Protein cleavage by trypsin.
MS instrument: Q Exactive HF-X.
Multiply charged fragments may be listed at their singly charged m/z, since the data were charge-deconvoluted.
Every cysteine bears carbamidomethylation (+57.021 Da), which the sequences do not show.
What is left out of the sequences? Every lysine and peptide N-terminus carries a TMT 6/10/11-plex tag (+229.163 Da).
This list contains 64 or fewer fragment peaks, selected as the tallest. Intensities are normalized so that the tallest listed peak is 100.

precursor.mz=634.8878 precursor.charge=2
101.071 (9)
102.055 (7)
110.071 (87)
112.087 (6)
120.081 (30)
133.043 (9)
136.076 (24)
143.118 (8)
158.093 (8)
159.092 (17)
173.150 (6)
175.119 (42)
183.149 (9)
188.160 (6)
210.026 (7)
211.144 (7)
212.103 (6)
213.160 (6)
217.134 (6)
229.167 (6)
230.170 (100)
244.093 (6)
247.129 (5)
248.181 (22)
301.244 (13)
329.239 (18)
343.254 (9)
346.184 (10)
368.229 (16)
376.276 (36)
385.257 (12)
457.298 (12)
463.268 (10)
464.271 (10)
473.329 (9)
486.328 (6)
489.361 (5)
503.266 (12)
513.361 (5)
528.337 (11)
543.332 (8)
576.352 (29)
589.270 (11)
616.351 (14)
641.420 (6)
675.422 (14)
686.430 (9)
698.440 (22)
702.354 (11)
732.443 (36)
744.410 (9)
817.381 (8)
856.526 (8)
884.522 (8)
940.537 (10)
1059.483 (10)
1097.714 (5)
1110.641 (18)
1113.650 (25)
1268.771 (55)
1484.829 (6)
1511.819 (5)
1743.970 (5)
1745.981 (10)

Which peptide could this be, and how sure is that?
VQALGWPLR
Conf.: 0.99
Other candidates: n/a

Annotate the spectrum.
101.07 [Q immonium]; 112.09 [R-NH3 immonium]; 158.09 [y1-NH3]; 159.09 [W immonium]; 175.12 [y1]; 230.17 [cleaved tag]; 301.24 [a1]; 329.24 [b1]; 368.23 [y3-NH3]; 385.26 [y3]; 457.30 [b2]; 528.34 [b3]; 641.42 [b4]; 698.44 [b5]; 856.53 [a6]; 884.52 [b6]; 940.54 [y8]; 1268.77 [parent]

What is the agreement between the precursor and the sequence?
The calculated m/z comes out at 634.8875, for an error of +0.5 ppm.

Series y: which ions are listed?
y1, y3 and y8.